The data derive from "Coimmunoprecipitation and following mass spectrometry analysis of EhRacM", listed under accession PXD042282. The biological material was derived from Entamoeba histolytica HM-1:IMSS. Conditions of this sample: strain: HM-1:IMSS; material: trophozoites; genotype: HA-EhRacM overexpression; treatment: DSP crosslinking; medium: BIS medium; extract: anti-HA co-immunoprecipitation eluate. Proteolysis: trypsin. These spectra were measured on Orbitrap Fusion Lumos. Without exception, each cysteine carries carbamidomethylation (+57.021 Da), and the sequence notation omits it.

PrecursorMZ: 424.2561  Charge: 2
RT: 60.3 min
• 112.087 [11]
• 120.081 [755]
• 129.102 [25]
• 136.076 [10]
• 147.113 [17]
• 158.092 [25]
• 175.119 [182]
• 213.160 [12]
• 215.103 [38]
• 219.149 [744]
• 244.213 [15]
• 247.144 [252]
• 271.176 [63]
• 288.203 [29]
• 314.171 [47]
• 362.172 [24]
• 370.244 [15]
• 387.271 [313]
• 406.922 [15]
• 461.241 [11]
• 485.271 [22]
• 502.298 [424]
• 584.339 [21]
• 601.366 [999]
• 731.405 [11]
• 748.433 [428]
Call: VFVDVLR
Confidence in the match: confident, 99%
Chemical formula: C40H66N10O10
Calculated monoisotopic mass: 846.4963 Da
Error: +1.5 ppm
Bond coverage: 6 of 6
Protein: Proteasome regulatory subunit, putative (EHI_136180, C4M298)
Stretches of unproven order: none
Fragment matches: 112.087: imm R-NH3, 120.081: imm F, 158.092: y1-NH3, 175.119: y1, 213.160: int(VL), 215.103: int(VD), 219.149: a2, 247.144: b2, 271.176: y2-NH3, 288.203: y2, 314.171: int(VDV), 362.172: int(FVD), 370.244: y3-NH3, 387.271: y3, 461.241: b4, 485.271: y4-NH3, 502.298: y4, 584.339: y5-NH3, 601.366: y5, 731.405: y6-NH3, 748.433: y6